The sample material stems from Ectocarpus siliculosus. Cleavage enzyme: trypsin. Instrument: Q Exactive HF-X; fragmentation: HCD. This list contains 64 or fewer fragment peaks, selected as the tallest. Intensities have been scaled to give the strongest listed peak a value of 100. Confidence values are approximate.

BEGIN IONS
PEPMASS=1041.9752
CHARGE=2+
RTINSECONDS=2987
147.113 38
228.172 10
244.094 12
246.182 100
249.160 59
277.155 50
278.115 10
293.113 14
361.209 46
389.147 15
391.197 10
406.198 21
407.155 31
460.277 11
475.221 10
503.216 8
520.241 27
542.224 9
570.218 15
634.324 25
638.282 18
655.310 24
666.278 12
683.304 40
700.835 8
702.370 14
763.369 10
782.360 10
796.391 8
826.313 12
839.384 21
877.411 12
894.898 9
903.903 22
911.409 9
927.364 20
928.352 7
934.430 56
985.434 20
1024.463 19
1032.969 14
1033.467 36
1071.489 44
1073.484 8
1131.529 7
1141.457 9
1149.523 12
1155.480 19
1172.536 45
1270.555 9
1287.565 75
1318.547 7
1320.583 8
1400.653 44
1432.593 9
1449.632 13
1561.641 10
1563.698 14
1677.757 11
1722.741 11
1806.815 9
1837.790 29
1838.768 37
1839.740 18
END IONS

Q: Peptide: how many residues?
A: Number of residues: 17.

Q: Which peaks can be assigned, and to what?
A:
y1 147.113
y2 246.182
y3 361.209
y4 460.277
y5 634.324
y6 763.369
y7 877.411
y8 934.430
y9 1071.489
y10 1172.536
y11 1287.565
y12 1400.653
y12 2+ 700.835
y13 2+ 782.360
y14 1677.757
y14 2+ 839.384
y15 1806.815
y15 2+ 903.903
y16 2+ 985.434
b2 277.155
b3 406.198
b4 520.241
b5 683.304
b6 796.391
b7 911.409
b9 1149.523
b11 1320.583
b12 1449.632
b14 1722.741
y2-H2O 228.172
y15-H2O 2+ 894.898
b4-NH3 503.216
b5-NH3 666.278
b12-NH3 1432.593
a2 249.160
a5 655.310
prec-H2O 2+ 1032.969
prec-NH3 2+ 1033.467
internal EN 244.094
internal NY 278.115
internal YE 293.113
internal C[+71.0371]VD 389.147
internal NYI 391.197
internal YEN 407.155
internal YENY 570.218

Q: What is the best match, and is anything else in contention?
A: IYENYIDTHGNEC[+71.0371]VDVK
Confidence: highly likely, 90%

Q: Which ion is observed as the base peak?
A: The peak at m/z 246.182 is y2: the last 2 residues (VK), charge 1+.